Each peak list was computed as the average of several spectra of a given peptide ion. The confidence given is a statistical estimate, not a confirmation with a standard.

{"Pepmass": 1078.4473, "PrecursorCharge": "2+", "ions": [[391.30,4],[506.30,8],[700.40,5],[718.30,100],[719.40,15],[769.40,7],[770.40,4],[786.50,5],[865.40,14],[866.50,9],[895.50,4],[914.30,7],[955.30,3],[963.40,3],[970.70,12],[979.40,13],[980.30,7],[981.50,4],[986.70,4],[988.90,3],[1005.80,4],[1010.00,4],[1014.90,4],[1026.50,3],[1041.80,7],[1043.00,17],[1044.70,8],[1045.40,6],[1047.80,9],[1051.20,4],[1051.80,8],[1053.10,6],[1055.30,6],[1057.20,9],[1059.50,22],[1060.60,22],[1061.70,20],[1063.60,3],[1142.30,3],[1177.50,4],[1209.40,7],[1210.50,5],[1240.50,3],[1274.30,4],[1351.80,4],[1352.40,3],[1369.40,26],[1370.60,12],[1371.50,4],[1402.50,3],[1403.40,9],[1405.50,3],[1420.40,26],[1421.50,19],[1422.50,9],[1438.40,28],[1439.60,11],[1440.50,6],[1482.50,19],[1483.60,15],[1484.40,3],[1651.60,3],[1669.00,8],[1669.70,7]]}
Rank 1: TDLGTWLC[Carbamidomethyl]DDNFPDDESR (prob. 0.99)
Calculated monoisotopic mass: 2154.8800 Da
Matched intensity: 59%
Cleavages seen: 9 of 17
Order taken from the database: T1-D2, L3-W6, P13-D14, E16-R18
Fragment annotation: 391.30 y3+ | 506.30 y4+ | 700.40 y6-H2O+ | 718.30 y6+ | 719.40 y6+ M+1 | 769.40 b7-H2O+ | 770.40 b7-H2O+ M+1 | 865.40 y7+ | 866.50 y7+ M+1 | 970.70 y16++ | 979.40 y8+ | 980.30 y8+ M+1 | 1177.50 b10+ | 1209.40 y10+ | 1210.50 y10+ M+1 | 1352.40 y11-NH3+ | 1369.40 y11+ | 1370.60 y11+ M+1 | 1420.40 b12-H2O+ | 1421.50 b12-H2O+ M+1 | 1438.40 b12+ | 1439.60 b12+ M+1 | 1482.50 y12+ | 1483.60 y12+ M+1 | 1651.60 y13-NH3+

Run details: Biological source: Rattus norvegicus. The method of fragmentation was CID. Fragment tolerance: 0.5 m/z.